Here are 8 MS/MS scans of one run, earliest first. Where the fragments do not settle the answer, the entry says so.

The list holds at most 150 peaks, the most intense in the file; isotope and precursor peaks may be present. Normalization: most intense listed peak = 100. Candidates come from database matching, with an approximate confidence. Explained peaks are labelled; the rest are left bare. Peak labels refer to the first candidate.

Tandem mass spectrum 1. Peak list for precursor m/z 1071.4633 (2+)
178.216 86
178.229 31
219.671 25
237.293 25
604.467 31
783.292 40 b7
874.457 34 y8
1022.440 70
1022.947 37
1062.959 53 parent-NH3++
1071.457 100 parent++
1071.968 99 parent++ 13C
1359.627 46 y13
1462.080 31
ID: EAHSDENPSEGDGAVNKEEK
Conf.: weak, 60%
Measured neutral mass: 2140.912 Da

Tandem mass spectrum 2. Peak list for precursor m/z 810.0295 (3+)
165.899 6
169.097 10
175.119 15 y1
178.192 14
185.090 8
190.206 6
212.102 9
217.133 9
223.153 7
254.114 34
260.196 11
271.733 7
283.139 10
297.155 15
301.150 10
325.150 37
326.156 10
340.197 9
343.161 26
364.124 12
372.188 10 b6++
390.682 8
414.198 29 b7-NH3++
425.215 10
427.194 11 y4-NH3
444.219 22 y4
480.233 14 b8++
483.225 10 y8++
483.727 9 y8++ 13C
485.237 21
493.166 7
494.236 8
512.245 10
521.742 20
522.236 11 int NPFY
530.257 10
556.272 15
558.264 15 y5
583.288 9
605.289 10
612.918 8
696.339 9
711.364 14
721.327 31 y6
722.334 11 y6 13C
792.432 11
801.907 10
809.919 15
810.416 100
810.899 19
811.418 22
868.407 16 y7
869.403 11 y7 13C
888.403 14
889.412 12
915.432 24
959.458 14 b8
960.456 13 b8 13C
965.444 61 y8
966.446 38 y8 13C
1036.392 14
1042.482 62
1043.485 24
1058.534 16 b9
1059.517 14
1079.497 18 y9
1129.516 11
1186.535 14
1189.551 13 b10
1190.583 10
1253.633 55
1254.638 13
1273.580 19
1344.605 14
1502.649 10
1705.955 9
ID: KLHNSYTDVMC(+57.02)NPFYNPGDR
Conf.: very strong, 99%
Precursor mass error: -2.9 ppm
Measured neutral mass: 2427.067 Da

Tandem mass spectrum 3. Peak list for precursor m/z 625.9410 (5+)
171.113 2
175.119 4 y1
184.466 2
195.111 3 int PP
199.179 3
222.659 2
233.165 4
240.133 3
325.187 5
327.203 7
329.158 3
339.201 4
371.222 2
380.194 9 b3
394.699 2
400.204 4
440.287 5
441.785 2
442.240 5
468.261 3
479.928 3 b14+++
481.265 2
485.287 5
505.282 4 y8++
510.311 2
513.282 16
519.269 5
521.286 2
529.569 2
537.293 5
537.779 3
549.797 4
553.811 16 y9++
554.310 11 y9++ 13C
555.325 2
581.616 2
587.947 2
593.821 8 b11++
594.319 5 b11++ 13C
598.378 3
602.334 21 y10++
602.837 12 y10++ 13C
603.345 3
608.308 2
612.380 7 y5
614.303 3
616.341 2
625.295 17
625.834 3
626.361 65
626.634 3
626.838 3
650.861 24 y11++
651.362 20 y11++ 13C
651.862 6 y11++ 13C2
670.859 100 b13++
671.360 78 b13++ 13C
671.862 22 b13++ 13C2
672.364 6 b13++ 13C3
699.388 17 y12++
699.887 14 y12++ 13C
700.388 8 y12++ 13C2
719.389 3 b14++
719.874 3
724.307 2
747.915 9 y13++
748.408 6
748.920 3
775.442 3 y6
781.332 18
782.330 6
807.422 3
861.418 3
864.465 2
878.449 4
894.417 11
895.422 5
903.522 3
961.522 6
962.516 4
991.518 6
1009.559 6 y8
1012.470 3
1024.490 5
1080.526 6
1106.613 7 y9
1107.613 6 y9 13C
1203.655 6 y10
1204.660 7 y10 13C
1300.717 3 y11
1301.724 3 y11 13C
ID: LEHPPPPPAHLPGPPPPPPPPPHYPVLQR
Conf.: strong, 90%
Precursor mass error: -2.5 ppm
Measured neutral mass: 3124.669 Da

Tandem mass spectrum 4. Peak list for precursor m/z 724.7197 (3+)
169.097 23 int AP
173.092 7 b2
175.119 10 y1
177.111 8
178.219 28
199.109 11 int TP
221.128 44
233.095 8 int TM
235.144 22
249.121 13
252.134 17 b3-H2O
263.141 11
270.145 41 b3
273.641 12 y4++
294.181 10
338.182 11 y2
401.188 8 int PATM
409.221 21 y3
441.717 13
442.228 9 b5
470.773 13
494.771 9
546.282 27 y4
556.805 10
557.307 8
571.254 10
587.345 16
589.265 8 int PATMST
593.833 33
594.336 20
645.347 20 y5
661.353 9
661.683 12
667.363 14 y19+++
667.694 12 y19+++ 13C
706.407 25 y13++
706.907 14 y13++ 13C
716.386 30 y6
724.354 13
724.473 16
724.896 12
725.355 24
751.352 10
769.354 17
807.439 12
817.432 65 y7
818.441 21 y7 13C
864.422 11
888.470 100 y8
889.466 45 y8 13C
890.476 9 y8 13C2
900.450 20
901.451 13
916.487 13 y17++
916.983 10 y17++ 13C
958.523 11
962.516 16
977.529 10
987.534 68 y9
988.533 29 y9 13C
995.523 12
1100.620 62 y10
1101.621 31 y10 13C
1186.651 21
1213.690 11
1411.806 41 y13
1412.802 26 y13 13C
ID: TAPATMSTPTILVATAVHAYR
Conf.: very strong, 99%
Precursor mass error: -1.7 ppm
Measured neutral mass: 2171.137 Da

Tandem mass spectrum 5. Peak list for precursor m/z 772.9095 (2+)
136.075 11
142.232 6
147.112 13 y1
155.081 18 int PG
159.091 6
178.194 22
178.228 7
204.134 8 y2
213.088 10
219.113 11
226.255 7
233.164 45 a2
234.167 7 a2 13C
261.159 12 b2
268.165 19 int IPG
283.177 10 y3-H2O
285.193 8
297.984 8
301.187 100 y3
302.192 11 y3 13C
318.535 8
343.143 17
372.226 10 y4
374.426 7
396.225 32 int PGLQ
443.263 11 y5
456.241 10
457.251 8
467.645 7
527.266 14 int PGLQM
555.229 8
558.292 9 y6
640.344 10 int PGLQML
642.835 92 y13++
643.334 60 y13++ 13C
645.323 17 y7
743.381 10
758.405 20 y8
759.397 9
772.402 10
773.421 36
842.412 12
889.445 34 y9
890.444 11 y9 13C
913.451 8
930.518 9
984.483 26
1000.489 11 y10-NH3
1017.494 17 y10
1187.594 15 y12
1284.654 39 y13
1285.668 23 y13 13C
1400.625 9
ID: FIPGLQMLSDAAPGK
Conf.: very strong, 99%
Precursor mass error: -1.6 ppm
Measured neutral mass: 1543.804 Da

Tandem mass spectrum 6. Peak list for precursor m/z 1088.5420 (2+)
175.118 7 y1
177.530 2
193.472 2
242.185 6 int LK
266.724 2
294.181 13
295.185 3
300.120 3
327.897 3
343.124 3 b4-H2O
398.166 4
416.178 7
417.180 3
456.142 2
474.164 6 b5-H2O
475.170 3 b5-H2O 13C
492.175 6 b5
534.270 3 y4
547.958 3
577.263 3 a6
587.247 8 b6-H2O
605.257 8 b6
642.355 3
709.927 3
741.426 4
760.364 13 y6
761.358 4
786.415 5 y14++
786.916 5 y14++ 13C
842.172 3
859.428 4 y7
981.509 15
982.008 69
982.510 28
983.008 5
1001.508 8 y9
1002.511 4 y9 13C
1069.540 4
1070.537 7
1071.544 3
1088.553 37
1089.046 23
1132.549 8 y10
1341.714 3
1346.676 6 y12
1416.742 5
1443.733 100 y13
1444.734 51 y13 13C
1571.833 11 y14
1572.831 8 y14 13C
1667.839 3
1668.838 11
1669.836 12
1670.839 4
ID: GDTSMLKPTLMAAVPEIMDR
Conf.: very strong, 99%
Precursor mass error: -2.0 ppm
Measured neutral mass: 2175.069 Da

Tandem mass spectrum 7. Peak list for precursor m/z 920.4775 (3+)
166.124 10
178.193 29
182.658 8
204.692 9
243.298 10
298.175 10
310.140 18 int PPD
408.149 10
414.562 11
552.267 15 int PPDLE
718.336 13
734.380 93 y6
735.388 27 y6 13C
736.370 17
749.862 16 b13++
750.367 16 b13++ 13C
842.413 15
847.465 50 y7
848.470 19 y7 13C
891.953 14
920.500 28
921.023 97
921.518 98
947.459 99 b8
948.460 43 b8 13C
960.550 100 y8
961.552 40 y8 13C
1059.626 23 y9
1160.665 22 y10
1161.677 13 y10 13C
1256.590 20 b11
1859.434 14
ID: YEALRGEQPPDLETTVILPESVFR
Conf.: strong, 90%
Precursor mass error: -2.6 ppm
Measured neutral mass: 2758.411 Da

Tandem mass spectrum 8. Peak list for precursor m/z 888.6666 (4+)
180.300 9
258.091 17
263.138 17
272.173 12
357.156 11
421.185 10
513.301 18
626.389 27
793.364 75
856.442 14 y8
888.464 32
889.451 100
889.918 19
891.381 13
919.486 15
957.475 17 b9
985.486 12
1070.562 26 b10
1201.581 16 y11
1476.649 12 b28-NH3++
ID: TYSHLNIAGLVGSIDNDFC(+57.02)GTDMTIGTDSALHR
Conf.: weak, 60%
Measured neutral mass: 3550.637 Da

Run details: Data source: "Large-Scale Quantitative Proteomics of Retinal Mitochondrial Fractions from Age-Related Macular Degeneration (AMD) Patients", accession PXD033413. Sample species: Homo sapiens. Sample conditions: material: retinal pigment epithelium, organelle-enriched fraction; clinical group: early AMD (Minnesota Grading System stage 2). Digestion: trypsin. Spectra were acquired on Orbitrap Fusion Lumos.